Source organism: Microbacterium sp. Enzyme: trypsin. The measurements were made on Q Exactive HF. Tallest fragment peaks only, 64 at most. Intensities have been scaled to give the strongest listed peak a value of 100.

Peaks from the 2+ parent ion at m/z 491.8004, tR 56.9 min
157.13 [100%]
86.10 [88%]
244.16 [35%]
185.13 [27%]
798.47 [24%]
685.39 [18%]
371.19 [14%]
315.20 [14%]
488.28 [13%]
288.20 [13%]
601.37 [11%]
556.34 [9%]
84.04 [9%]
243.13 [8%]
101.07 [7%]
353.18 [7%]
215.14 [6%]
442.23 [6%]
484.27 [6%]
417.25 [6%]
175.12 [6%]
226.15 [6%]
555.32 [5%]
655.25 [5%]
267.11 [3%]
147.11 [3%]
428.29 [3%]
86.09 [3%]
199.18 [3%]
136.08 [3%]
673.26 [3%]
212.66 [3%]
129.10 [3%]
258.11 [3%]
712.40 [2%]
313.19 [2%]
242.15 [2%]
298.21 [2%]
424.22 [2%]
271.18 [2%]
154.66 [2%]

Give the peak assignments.
84.04 = imm. E-H2O | 86.10 = imm. L/I | 101.07 = imm. Q | 129.10 = y1-H2O | 147.11 = y1 | 157.13 = a2 | 185.13 = b2 | 215.14 = int(IE-CO) | 226.15 = y2-H2O | 242.15 = int(QL) | 243.13 = int(IE) | 244.16 = y2 | 258.11 = int(EQ) | 298.21 = b3 | 313.19 = int(QLA) | 315.20 = y3 | 353.18 = int(IEQ-H2O) | 371.19 = int(IEQ) | 428.29 = y4 | 484.27 = int(IIEQ) | 555.32 = b5 | 556.34 = y5 | 685.39 = y6 | 798.47 = y7

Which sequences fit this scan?
* AIIEQLAPK | 0.99

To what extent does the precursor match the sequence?
Theory gives m/z 491.8002; the error is then +0.4 ppm.

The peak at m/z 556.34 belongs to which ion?
For m/z 556.34, the assignment is y5: the last 5 residues (QLAPK), charge 1+.

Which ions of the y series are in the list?
y1, y2, y3, y4, y5, y6 and y7.

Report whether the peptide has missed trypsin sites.
Zero.